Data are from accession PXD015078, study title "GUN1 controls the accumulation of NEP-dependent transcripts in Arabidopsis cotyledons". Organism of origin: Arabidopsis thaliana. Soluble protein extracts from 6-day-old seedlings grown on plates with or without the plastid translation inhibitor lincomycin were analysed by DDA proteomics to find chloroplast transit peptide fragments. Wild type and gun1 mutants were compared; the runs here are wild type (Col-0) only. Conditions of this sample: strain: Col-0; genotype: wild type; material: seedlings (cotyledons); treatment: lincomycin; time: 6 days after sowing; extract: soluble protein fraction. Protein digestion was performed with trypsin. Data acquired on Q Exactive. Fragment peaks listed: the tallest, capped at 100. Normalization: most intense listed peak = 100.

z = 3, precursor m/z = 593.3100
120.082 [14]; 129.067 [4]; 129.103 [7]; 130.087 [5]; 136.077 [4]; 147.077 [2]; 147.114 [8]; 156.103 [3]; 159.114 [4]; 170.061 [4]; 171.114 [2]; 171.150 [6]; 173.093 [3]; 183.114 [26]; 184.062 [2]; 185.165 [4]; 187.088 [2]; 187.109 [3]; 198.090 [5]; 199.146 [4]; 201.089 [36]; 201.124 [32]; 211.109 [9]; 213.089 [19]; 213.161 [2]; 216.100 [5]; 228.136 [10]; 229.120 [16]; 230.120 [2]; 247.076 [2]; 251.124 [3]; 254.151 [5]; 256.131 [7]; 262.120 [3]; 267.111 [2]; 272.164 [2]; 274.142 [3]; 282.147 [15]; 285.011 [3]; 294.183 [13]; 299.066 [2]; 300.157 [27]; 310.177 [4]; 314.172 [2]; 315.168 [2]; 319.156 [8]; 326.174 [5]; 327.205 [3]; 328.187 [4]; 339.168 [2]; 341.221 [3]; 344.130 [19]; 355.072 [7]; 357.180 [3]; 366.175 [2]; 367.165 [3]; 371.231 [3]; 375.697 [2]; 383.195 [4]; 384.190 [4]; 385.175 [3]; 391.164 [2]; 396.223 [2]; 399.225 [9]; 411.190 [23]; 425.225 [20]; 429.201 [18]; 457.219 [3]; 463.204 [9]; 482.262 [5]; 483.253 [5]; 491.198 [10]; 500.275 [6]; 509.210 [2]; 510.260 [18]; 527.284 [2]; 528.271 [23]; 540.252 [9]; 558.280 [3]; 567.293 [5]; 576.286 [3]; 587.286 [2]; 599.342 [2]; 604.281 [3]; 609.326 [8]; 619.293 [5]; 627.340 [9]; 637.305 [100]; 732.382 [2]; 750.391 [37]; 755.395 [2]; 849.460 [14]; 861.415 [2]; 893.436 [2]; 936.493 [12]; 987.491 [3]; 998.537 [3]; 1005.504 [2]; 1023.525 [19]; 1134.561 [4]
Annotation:
y5: 637.305
y6: 750.391
int. AE: 201.089
a2: 201.124
b3: 300.157
b5: 528.271
b4-H2O: 411.190
y3: 425.225
y9: 1023.525
int. PDM: 344.130
int. PD: 213.089
b4: 429.201
b5-H2O: 510.260
b2: 229.120
b3-H2O: 282.147
y7: 849.460
Imm-F: 120.082
y2: 294.183
y8: 936.493
int. VQ: 228.136
int. PDMF: 491.198
int. VAEV: 399.225
b6: 627.340
b2-H2O: 211.109
y4: 540.252
y1: 147.114
b6-H2O: 609.326
y5++: 319.156
y1-H2O: 129.103
int. SSV-H2O: 256.131
a5: 500.275
int. VV-CO: 171.150
int. QS-H2O: 198.090
y10-H2O++: 567.293
y5-H2O: 619.293
int. QS: 216.100
y1-NH3: 130.087
int. LPD: 326.174
y10-NH3: 1134.561
int. SV-CO: 159.114
int. EVV: 328.187
int. VV: 199.146
int. VL-CO: 185.165
int. EVV-H2O: 310.177
int. AE-CO: 173.093
int. SSV: 274.142
int. VVQ: 327.205
int. SV: 187.109
y4-NH3++: 262.120
a3: 272.164
y6++: 375.697
int. VQS: 315.168
int. DM: 247.076
a6: 599.342
int. VL: 213.161
int. VA: 171.114
y6-H2O: 732.382
b7: 755.395
Rank 1: EVAEVVQSSVLPDMFK, 99%
PTMs: none
Chemical formula: C79H128N18O26S
Error: +6.4 ppm
Backbone bonds with an ion: 14 of 15
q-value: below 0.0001
Measured neutral mass: 1776.908 Da